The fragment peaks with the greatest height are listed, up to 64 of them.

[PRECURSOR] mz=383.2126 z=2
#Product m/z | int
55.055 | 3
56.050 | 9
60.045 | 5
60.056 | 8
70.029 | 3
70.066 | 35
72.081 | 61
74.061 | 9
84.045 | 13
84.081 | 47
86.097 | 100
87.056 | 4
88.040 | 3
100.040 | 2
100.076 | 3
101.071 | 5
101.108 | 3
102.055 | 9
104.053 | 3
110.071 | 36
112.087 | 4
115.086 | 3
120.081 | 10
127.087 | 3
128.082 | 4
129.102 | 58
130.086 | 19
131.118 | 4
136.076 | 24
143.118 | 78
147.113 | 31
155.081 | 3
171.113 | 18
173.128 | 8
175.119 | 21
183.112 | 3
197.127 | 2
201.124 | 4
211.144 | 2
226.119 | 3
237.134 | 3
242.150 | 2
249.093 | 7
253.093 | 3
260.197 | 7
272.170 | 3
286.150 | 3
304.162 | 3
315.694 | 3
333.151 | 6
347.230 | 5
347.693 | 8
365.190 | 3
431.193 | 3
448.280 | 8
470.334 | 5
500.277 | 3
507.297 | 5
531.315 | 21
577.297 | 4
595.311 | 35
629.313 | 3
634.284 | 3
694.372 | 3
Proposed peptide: AVM(+15.99)TSIK
Match confidence: 99%
Modifications: oxidation on M3
Formula: C32H60N8O11S
Calculated monoisotopic mass: 764.4102 Da
Organism: Homo sapiens
Measured neutral mass: 764.411 Da
Order taken from the database: none
Ions assigned: 147.11 (y1), 260.20 (y2), 347.23 (y3), 448.28 (y4), 595.31 (y5), 347.69 (y6^2+), 171.11 (b2), 129.10 (y1-18), 130.09 (y1-17), 531.32 (y5-64), 577.30 (y5-18), 315.69 (y6-64^2+), 143.12 (a2), 173.13 (SI-28 internal), 183.11 (SI-18 internal), 201.12 (SI internal), 60.05 (Imm-S), 72.08 (Imm-V), 74.06 (Imm-T), 84.08 (Imm-K-17), 86.10 (Imm-L/I), 101.11 (Imm-K), 104.05 (Imm-M)

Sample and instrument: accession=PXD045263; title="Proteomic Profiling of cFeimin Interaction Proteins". Organism(s): Homo sapiens. Sample details: strain: HSkMC; material: skeletal muscle cells; genotype: overexpression of Flag-tagged cFeimin; treatment: adenoviral infection; bait Flag-cFeimin; time: 48 h differentiation; extract: anti-Flag (DYKDDDK) agarose pull-down; fraction: gel region 75-150 kDa. Digestion was done with trypsin. Spectra were acquired by HCD fragmentation; the instrument was Orbitrap Fusion.